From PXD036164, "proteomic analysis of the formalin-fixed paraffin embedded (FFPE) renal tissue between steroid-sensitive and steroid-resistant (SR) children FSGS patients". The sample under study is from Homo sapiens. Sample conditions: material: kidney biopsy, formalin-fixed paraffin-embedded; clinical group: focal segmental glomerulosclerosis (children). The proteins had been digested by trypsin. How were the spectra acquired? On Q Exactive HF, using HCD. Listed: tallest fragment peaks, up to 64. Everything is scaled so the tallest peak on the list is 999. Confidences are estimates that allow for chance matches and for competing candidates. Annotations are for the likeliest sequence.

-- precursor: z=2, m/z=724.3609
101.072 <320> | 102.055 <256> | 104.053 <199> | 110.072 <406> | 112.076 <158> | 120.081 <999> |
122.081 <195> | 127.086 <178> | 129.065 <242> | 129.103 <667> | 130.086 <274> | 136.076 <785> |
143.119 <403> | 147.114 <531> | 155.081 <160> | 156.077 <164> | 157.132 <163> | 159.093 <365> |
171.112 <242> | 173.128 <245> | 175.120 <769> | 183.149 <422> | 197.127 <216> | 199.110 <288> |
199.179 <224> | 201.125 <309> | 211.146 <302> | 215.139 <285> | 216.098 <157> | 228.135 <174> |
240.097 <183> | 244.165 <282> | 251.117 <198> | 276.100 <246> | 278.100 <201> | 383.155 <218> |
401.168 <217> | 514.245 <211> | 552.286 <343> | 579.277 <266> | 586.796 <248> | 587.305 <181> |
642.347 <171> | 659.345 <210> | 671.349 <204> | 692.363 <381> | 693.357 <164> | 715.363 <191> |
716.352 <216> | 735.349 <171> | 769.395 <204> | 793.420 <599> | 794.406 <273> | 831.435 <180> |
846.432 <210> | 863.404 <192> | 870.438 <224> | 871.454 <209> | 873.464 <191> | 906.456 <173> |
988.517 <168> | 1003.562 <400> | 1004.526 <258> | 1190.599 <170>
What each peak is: no assignments
Candidate: unassigned